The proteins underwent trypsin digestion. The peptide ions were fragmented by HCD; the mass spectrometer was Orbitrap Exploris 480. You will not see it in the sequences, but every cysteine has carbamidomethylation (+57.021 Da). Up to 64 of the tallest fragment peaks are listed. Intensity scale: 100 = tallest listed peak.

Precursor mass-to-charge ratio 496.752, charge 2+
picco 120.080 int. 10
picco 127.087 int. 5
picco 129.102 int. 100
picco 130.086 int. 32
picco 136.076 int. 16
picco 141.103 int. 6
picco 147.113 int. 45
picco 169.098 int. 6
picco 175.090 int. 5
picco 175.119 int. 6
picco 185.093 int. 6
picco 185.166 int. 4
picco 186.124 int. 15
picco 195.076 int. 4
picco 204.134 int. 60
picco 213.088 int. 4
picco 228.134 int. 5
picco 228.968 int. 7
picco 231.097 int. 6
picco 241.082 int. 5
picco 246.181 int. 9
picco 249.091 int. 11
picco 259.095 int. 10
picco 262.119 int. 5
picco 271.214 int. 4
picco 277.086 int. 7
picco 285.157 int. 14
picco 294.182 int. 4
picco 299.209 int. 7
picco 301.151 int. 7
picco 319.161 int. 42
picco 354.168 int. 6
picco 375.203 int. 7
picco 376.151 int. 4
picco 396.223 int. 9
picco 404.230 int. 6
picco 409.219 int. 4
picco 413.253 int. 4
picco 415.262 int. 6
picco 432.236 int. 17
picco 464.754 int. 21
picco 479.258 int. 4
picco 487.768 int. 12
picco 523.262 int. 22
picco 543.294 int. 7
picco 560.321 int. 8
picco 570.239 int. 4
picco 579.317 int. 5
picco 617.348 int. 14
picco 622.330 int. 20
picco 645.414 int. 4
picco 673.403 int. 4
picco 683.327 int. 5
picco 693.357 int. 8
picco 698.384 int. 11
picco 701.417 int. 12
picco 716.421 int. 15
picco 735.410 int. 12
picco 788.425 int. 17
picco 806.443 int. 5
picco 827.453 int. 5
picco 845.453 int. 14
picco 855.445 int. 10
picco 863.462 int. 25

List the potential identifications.
M(ox)EVEEIVK (confidence 99%)

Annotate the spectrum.
y1-H2O = 129.102; y1-NH3 = 130.086; y1 = 147.113; b2-CH4SO = 213.088; y2 = 246.181; a2 = 249.091; b2 = 277.086; b3 = 376.151; p-CH4SO 2+ = 464.754; b5-CH4SO = 570.239; y5 = 617.348; b6-CH4SO = 683.327; y6 = 716.421; y7-H2O = 827.453; y7 = 845.453

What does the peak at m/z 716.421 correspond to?
The annotation at m/z 716.421 is y6, which stands for the last 6 residues (VEEIVK), charge 1+.

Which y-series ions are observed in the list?
y1, y2, y5, y6 and y7.

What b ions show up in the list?
b2 and b3.